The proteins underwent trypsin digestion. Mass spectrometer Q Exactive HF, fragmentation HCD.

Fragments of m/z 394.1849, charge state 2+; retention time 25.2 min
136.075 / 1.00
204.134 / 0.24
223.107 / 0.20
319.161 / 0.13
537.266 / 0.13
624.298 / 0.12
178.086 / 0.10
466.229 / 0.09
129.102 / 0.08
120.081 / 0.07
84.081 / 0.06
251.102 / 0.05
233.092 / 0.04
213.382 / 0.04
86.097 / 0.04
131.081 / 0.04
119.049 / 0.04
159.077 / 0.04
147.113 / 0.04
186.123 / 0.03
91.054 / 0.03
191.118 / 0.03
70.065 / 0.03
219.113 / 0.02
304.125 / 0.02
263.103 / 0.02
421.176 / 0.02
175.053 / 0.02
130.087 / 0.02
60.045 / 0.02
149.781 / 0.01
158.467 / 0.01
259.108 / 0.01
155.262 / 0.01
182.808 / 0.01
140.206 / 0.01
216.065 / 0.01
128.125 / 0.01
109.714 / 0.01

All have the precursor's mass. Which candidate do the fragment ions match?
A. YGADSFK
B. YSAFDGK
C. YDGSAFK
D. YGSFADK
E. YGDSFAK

Candidate B. Matching b and y ions: 2 for A, 7 for B, 2 for C, 2 for D and 2 for E.

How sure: 99%
Fragment matches: Imm-Y at 136.075, y2 at 204.134, a2 at 223.107, y3 at 319.161, y5 at 537.266, y6 at 624.298, y4 at 466.229, y1-H2O at 129.102, Imm-F at 120.081, Imm-K-NH3 at 84.081, b2 at 251.102, b2-H2O at 233.092, internal-SA-CO at 131.081, internal-SA at 159.077, y1 at 147.113, y2-H2O at 186.123, internal-AF-CO at 191.118, internal-AF at 219.113, b3-H2O at 304.125, internal-FD at 263.103, y1-NH3 at 130.087, Imm-S at 60.045